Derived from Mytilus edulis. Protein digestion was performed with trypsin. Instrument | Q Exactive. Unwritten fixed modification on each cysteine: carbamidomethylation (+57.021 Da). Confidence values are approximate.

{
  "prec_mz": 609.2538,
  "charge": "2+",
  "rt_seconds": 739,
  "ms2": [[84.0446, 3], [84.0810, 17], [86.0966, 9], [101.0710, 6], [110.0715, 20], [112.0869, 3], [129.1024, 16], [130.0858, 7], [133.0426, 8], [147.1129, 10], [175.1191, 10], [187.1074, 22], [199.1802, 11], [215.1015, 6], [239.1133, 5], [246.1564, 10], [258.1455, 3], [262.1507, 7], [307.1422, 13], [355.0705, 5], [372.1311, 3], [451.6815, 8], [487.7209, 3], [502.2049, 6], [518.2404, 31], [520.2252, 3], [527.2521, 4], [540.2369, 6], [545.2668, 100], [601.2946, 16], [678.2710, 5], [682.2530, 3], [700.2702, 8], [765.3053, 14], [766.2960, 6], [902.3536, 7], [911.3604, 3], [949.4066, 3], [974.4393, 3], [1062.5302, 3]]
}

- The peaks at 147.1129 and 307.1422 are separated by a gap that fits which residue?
  Gap 160.0293: cysteine (C) with carbamidomethylation, residue mass 160.0306.

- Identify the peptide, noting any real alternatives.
  DVTHSCPNCK (prob. 99%)

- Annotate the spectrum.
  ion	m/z
imm(K-NH3)	84.0810
imm(H)	110.0715
y(1)-H2O	129.1024
y(1)-NH3	130.0858
imm(C(cam))	133.0426
y(1)	147.1129
a(2)	187.1074
b(2)	215.1015
y(2)	307.1422
int. CPN	372.1311
y(7)(2+)	451.6815
y(8)(2+)	502.2049
y(4)	518.2404
b(5)	540.2369
y(5)	678.2710
b(6)-H2O	682.2530
b(6)	700.2702
y(6)	765.3053
y(7)	902.3536
b(8)	911.3604

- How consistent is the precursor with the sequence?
  The mass error is -2.8 ppm, as the calculated m/z is 609.2555.

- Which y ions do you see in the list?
  y1, y2, y4, y5, y6, y7 and y8.

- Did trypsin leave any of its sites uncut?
  It has none.